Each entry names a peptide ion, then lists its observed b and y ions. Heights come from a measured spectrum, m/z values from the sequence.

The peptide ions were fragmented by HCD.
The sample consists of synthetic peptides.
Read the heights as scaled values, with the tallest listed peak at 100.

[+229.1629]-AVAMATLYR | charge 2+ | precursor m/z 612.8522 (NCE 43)
175.119	100	y1
301.207	54	b1
338.182	10	y2
400.276	37	b2
451.266	7	y3
471.313	52	b3
602.353	60	b4
673.390	56	b5
754.392	10	y6
774.438	40	b6
825.429	18	y7
924.497	17	y8

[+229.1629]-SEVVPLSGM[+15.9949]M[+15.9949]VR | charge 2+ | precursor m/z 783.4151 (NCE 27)
175.119	20	y1
274.187	5	y2
317.202	14	b1
446.245	32	b2
545.313	43	b3
644.382	100	b4
854.518	9	b6
922.448	42	y8
941.551	5	b7
1021.517	8	y9
1120.585	6	y10
1145.607	3	b9

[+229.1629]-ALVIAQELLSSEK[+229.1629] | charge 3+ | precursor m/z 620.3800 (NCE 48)
301.207	19	b1
376.276	32	y1
414.291	46	b2
505.318	15	y2
513.360	100	b3
592.350	15	y3
626.444	77	b4
679.382	31	y4
697.481	33	b5
792.466	9	y5
825.540	15	b6
954.582	11	b7

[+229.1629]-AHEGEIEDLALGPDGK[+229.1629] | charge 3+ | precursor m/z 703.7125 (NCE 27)
323.192	28	y4(2+)
351.703	13	y5(2+)
376.276	2	y1
377.190	6	b5(2+)
408.245	5	y6(2+)
433.297	19	y2
433.732	6	b6(2+)
438.266	2	b2
443.763	1	y7(2+)
498.253	9	b7(2+)
548.324	8	y3
555.767	100	b8(2+)
567.309	2	b3
612.309	65	b9(2+)
645.377	50	y4
647.827	70	b10(2+)
702.398	66	y5
732.880	7	b12(2+)
753.373	4	b5
815.482	16	y6
866.457	3	b6
886.520	6	y7
995.500	2	b7
1110.526	4	b8
1223.611	2	b9
1294.648	6	b10
1407.732	2	b11
1464.753	3	b12

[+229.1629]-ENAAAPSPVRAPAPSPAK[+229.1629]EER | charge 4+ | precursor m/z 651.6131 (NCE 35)
175.119	67	y1
304.162	89	y2
359.213	22	b1
473.256	22	b2
479.780	11	y6(2+)
544.293	44	b3
571.822	33	y8(2+)
611.841	33	b10(2+)
615.330	67	b4
640.028	22	y16(3+)
655.867	44	y10(2+)
686.367	100	b5
687.387	33	y18(3+)
691.385	22	y11(2+)
724.416	11	b18(3+)
731.404	33	b13(2+)
749.080	11	y20(3+)
767.430	67	b19(3+)
810.444	44	b20(3+)
823.447	11	b15(2+)
870.452	22	b7
959.539	56	y16(2+)
995.058	11	y17(2+)
1030.576	11	y18(2+)

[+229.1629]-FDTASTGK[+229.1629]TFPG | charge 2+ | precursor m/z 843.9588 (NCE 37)
173.092	24	y2
320.160	4	y3
377.239	24	b1
492.266	100	b2
593.313	36	b3
633.858	61	b8(2+)
664.350	35	b4
684.382	81	b9(2+)
751.382	26	b5
757.916	68	b10(2+)
778.466	10	y5
806.443	3	b11(2+)
835.488	33	y6
852.430	19	b6
909.452	14	b7
936.535	12	y7
1023.567	25	y8
1094.604	15	y9
1195.652	28	y10
1266.709	5	b8
1310.679	17	y11
1367.757	2	b9
1514.826	5	b10

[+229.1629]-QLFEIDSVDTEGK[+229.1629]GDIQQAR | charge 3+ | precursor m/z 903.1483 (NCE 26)
175.119	11	y1
358.229	22	b1
471.313	22	b2
601.346	33	y9(2+)
615.357	44	y5
716.391	100	y11(2+)
747.424	22	b4
866.955	78	y14(2+)
924.468	11	y15(2+)
961.020	11	b13(2+)
975.535	33	b6
981.010	11	y16(2+)
1045.532	11	y17(2+)
1047.044	67	b15(2+)
1119.066	22	y18(2+)
1175.608	22	y19(2+)
1231.644	11	b18(2+)
1267.163	11	b19(2+)
1276.662	89	b9

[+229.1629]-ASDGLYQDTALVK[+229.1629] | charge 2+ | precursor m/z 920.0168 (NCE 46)
301.207	43	b1
376.276	46	y1
388.239	19	b2
475.344	18	y2
503.266	100	b3
560.288	73	b4
588.428	7	y3
659.465	4	y4
673.372	47	b5
760.513	5	y5
836.435	16	b6
875.540	1	y6
964.494	5	b7
1079.521	15	b8
1180.568	3	b9

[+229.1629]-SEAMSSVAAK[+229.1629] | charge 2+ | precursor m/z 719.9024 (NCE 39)
317.202	49	b1
376.276	99	y1
446.245	100	b2
447.313	79	y2
517.282	83	b3
518.350	83	y3
617.418	26	y4
648.322	50	b4
704.450	30	y5
735.354	37	b5
791.482	39	y6
822.386	50	b6
921.455	35	b7
922.523	23	y7
992.492	40	b8
993.560	28	y8
1063.529	21	b9
1122.603	10	y9

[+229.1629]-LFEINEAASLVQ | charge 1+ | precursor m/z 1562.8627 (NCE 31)
246.145	4	y2
343.254	29	b1
490.323	30	b2
619.365	100	b3
732.449	58	b4
846.492	47	b5
975.535	98	b6
1046.572	93	b7
1117.609	86	b8
1204.641	67	b9
1317.725	30	b10
1416.794	38	b11

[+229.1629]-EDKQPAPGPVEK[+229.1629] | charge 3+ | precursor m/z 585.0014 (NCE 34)
351.223	34	y4(2+)
359.213	2	b1
365.700	8	b4(2+)
376.276	19	y1
379.734	9	y5(2+)
414.227	12	b5(2+)
428.260	100	y6(2+)
449.745	19	b6(2+)
463.779	3	y7(2+)
498.272	3	b7(2+)
505.318	31	y2
512.305	3	y8(2+)
526.782	3	b8(2+)
575.309	2	b9(2+)
602.335	11	b3
604.387	8	y3
701.440	21	y4
730.393	29	b4
758.461	20	y5
827.446	3	b5
855.514	90	y6
898.483	34	b6
926.551	3	y7
1052.557	2	b8

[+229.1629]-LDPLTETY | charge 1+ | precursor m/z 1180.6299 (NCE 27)
343.254	8	b1
458.281	100	b2
555.334	3	b3
668.418	18	b4
723.356	10	y6
769.466	12	b5
838.383	3	y7
898.508	31	b6
999.556	25	b7

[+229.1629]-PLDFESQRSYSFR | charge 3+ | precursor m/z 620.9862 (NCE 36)
175.119	61	y1
322.187	5	y2
327.223	1	b1
408.212	2	y6(2+)
409.219	10	y3
440.307	12	b2
472.241	3	y7(2+)
515.757	47	y8(2+)
555.334	98	b3
572.283	11	y4
580.278	2	y9(2+)
601.822	8	b8(2+)
653.812	100	y10(2+)
659.315	33	y5
702.402	27	b4
711.326	7	y11(2+)
726.870	8	b10(2+)
767.868	4	y12(2+)
770.386	21	b11(2+)
831.445	34	b5
918.477	7	b6
1046.536	3	b7